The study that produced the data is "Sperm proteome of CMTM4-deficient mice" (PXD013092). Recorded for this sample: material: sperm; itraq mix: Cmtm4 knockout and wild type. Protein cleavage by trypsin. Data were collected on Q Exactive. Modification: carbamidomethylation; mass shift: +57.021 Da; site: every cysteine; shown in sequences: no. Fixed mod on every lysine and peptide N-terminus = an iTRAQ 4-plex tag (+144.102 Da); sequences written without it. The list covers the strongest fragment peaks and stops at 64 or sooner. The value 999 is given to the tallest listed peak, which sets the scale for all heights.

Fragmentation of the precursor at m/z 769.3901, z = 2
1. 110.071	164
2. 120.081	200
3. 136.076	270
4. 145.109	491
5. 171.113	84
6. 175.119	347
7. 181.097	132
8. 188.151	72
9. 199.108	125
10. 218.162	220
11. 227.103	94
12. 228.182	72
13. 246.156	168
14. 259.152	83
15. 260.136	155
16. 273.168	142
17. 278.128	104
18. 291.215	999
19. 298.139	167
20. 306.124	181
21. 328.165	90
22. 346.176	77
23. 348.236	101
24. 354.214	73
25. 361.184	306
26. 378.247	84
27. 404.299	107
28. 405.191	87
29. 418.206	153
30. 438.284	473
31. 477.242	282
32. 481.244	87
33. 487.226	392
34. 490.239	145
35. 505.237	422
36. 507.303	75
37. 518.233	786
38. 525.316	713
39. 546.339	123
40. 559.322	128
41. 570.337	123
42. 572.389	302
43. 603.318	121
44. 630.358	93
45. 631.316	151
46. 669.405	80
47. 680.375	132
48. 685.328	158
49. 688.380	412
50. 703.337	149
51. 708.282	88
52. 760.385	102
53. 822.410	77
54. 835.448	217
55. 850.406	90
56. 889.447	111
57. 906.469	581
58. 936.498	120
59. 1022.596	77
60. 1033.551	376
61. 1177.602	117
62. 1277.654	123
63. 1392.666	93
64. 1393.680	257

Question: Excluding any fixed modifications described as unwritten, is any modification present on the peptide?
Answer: No, none.

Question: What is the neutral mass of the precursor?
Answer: 1536.766 Da [(m/z − 1.00728) × 2].

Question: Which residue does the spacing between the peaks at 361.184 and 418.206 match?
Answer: Gap 57.022: glycine (G), residue mass 57.021.

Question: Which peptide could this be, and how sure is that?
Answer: TDGSPTFYSFK (secure)

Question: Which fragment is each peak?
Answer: 120.081: immonium F, 136.076: immonium Y, 145.109: tag ion, 171.113: internal PT-CO, 181.097: internal PT-H2O, 199.108: internal PT, 218.162: a1, 246.156: b1, 291.215: y1, 328.165: internal PTF-H2O, 346.176: internal PTF, 361.184: b2, 418.206: b3, 438.284: y2, 477.242: a4, 487.226: b4-H2O, 505.237: b4, 507.303: y3-H2O, 525.316: y3, 685.328: b6-H2O, 688.380: y4, 703.337: b6, 760.385: parent-H2O(2+), 822.410: a7, 835.448: y5, 850.406: b7, 936.498: y6, 1033.551: y7, 1177.602: y9